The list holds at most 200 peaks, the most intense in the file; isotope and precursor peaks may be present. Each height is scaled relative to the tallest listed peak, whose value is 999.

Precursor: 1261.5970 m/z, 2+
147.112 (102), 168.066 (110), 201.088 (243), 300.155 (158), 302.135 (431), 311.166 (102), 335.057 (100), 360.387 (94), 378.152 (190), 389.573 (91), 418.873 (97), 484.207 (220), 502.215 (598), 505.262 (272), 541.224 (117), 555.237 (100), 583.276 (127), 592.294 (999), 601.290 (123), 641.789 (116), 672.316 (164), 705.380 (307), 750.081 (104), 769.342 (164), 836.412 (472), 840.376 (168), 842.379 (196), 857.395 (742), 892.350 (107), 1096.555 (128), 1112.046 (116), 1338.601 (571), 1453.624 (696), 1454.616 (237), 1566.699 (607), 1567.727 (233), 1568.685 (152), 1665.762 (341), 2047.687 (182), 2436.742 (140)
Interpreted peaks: y1 at 147.112 | y5 at 505.262 | y6 at 592.294 | y7 at 705.380 | y8 at 836.412 | y13 at 1338.601 | y14 at 1453.624 | y15 at 1566.699 | y16 at 1665.762 | b2 at 201.088 | b3 at 300.155 | b5 at 502.215 | b6 at 601.290 | b7 at 672.316 | b9 at 857.395 | b5-H2O at 484.207 | b6-H2O at 583.276 | b8-NH3 at 769.342 | b9-NH3 at 840.376 | internal-VSD at 302.135 | y14 13C at 1454.616
Rank 1: AEVSDVANAVLN[+0.9840]GADC[+57.0215]VMLSGETAK [secure]
Modifications: deamidation on N12 and carbamidomethylation on C16
Formula: C103H172N28O41S2
Theoretical neutral mass: 2521.1676 Da
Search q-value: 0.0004
Residues the ladder does not order: A1-E2, S4-D5, N8-A9, G13-V17, G21-A24

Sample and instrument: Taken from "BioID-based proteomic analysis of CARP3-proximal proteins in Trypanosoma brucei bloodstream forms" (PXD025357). The sample derives from Trypanosoma brucei. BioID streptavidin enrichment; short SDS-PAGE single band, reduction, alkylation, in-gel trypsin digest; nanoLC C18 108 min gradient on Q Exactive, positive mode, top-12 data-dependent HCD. Recorded for this sample: material: cells; time: bloodstream form. Protease used: trypsin. Measurements were performed with Q Exactive as the instrument. These are deconvoluted peaks, so an ion of higher charge, the precursor included, can appear at its 1+ m/z.